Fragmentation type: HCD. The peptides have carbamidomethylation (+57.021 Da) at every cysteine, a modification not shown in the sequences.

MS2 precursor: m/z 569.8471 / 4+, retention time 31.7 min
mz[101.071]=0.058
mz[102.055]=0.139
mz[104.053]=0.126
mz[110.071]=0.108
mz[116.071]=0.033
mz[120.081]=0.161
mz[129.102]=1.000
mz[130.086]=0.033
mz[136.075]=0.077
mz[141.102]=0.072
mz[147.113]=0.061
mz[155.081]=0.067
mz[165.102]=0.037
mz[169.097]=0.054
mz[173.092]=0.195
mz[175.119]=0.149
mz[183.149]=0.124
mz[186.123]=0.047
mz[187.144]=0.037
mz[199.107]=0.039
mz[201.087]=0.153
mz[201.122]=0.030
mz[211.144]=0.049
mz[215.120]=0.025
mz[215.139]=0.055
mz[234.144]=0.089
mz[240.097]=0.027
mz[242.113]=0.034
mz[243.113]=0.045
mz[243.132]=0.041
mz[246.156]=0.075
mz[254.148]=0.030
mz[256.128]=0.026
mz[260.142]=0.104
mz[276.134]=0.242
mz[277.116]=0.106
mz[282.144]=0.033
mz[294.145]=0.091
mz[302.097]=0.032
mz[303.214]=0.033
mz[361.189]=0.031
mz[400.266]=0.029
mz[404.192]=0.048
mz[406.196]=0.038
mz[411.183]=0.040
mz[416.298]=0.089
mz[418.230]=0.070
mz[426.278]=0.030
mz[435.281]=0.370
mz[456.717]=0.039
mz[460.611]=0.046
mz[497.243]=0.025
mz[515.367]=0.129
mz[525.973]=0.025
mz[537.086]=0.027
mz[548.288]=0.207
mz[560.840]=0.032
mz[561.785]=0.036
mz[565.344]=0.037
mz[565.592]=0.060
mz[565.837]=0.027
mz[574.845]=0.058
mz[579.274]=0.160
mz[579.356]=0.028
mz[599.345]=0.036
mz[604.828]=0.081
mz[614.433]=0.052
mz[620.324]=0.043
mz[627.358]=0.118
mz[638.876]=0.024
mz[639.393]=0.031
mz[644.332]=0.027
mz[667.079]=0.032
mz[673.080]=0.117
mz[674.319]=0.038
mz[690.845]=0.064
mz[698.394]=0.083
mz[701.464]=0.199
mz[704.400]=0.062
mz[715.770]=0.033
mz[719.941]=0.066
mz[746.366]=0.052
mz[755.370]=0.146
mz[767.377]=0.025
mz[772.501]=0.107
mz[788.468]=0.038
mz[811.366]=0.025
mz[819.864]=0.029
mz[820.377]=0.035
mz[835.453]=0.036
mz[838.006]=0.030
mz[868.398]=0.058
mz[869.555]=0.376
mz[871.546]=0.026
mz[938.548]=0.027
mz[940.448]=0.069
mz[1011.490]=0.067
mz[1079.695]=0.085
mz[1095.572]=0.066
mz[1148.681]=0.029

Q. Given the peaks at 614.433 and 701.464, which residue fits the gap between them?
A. The gap comes to 87.031. The residue that fits is serine (S), residue mass 87.032.

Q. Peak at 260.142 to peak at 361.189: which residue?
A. The gap amounts to 101.047; the matching residue is threonine (T) at residue mass 101.048.

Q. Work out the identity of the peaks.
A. [(175.119, "y1"), (303.214, "y2"), (416.298, "y3"), (515.367, "y4"), (614.433, "y5"), (701.464, "y6"), (772.501, "y7"), (869.555, "y8"), (435.281, "y8^2+"), (1079.695, "y10"), (719.941, "y14^2+"), (838.006, "y16^2+"), (639.393, "y18^3+"), (673.080, "y19^3+"), (715.770, "y20^3+"), (537.086, "y20^4+"), (260.142, "b2"), (361.189, "b3"), (599.345, "b11^2+"), (525.973, "b15^3+"), (426.278, "y8-H2O^2+"), (243.113, "b2-NH3"), (565.344, "prec-H2O^4+"), (565.592, "prec-NH3^4+"), (256.128, "internal-PAS"), (104.053, "imm(M)"), (110.071, "imm(H)")]

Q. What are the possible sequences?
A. MKTLKVHSSGKPIPASVVLKR, probability 99%